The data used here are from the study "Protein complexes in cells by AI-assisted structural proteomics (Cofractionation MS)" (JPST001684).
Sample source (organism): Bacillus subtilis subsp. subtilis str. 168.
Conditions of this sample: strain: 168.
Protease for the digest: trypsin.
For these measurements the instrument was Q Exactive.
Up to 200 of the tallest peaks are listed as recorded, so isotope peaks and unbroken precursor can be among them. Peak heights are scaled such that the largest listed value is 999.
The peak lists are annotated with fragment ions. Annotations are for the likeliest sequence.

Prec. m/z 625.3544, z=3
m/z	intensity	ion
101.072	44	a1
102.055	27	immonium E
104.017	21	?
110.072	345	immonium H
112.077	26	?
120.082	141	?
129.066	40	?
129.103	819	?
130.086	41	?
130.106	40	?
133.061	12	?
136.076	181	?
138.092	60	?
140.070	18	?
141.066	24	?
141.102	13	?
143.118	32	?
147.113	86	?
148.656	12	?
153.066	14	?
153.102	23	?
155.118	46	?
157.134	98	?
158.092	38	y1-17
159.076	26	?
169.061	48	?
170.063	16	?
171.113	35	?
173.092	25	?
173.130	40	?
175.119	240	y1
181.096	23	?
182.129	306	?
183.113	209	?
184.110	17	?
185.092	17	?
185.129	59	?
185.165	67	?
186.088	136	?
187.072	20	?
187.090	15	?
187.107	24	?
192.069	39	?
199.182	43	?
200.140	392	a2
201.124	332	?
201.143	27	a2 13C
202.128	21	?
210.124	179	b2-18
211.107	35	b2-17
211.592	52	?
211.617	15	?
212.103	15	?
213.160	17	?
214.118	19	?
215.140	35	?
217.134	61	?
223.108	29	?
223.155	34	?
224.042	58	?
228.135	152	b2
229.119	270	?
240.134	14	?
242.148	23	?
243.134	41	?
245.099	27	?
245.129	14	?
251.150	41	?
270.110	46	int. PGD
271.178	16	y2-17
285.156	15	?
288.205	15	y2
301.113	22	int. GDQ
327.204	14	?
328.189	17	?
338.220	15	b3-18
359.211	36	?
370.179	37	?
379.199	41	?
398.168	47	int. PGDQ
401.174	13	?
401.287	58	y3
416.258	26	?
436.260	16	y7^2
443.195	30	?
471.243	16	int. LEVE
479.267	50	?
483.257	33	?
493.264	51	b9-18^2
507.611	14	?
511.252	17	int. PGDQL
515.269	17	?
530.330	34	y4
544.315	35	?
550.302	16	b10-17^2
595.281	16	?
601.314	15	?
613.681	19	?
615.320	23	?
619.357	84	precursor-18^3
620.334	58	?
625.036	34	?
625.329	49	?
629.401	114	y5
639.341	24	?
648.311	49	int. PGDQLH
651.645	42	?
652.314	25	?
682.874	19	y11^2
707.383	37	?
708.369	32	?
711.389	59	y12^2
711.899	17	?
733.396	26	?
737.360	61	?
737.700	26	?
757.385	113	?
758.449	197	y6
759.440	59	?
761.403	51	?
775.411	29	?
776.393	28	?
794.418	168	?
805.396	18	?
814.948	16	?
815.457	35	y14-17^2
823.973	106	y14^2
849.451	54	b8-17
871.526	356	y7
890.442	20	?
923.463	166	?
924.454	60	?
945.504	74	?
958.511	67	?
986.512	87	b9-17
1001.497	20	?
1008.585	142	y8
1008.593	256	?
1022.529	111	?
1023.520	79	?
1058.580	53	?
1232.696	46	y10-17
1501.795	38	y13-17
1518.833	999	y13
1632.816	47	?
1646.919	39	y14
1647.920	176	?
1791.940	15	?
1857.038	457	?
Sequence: QVKPGDQLHLEVEIIR (0.99)
Modifications: none; Chemical formula: C83H140N24O25; Precursor mass error: -0.4 ppm; Explained intensity: 38%; Bond coverage: 12 of 15; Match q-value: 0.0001; Source protein: 3-hydroxyacyl-[acyl-carrier-protein] dehydratase FabZ (fabZ, P94584); Position in protein: 96-111